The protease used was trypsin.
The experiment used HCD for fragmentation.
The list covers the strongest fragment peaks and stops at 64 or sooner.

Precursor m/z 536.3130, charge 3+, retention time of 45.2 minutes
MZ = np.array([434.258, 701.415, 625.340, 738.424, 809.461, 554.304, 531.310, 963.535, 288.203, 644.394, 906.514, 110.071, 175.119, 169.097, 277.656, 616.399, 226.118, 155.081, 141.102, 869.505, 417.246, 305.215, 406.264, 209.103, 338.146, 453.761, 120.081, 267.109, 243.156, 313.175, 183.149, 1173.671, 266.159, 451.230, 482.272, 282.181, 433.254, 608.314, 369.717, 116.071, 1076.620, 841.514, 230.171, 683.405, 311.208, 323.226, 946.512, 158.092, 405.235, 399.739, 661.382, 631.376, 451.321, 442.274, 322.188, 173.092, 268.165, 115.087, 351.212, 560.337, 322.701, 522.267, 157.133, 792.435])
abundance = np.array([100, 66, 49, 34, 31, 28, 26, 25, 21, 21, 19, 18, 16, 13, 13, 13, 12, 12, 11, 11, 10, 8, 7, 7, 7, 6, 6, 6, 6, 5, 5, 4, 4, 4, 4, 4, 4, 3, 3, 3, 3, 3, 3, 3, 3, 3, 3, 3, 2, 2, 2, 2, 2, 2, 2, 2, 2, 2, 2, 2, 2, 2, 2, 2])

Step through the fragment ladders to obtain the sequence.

A precursor at m/z 536.3130 with charge 3+ means a neutral mass of 1605.917 Da.

From the C-terminus, the y series, with water plus one proton (19.018) as its origin:
y1 175.119: +156.101 = R
y2 288.203: +113.084 = L/I
y3 417.246: +129.043 = E
y4 554.304: +137.058 = H
y5 625.340: +71.036 = A
y6 738.424: +113.084 = L/I
y7 809.461: +71.037 = A
y8 906.514: +97.053 = P
y9 963.535: +57.021 = G
y10 1076.620: +113.085 = L/I
y11 1173.671: +97.051 = P
Taking the last y ion from MH+ leaves 433.25 = E with the terminal +304.21

We read the b series from the N-terminus, starting from a proton (1.007):
b1 434.258: +433.251 = E with the terminal +304.21
b2 531.310: +97.052 = P
b3 644.394: +113.084 = L/I
b4 701.415: +57.021 = G
b6 869.505: +168.090 = a gap that could be A + P

Spectrum assigned to [TMTpro]-EPLGPALAHELR (calc. 1605.916 Da). Caveat: nothing in these steps tells L from I.

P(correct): 0.99
Interpreted peaks:
175.12 → y1 +R
288.20 → y2 +L
417.25 → y3 +E
554.30 → y4 +H
277.66 → y4^2
625.34 → y5 +A
313.18 → y5^2
738.42 → y6 +L
369.72 → y6^2
809.46 → y7 +A
405.24 → y7^2
906.51 → y8 +P
453.76 → y8^2
963.54 → y9 +G
482.27 → y9^2
1076.62 → y10 +L
1173.67 → y11 +P
434.26 → b1 +[TMTpro]-E
531.31 → b2 +P
644.39 → b3 +L
701.42 → b4 +G
869.51 → b6 +PA
158.09 → y1-NH3
608.31 → y5-NH3
792.44 → y7-NH3
946.51 → y9-NH3
683.41 → b4-H2O
406.26 → a1
616.40 → a3
841.51 → a6
141.10 → PA-CO internal
155.08 → GP internal
169.10 → PA internal
209.10 → AH internal
226.12 → GPA internal
267.11 → HE internal
268.17 → PLG internal
282.18 → PAL internal
322.19 → LAH internal
338.15 → AHE internal
451.23 → LAHE internal
110.07 → immonium H
305.22 → whole tag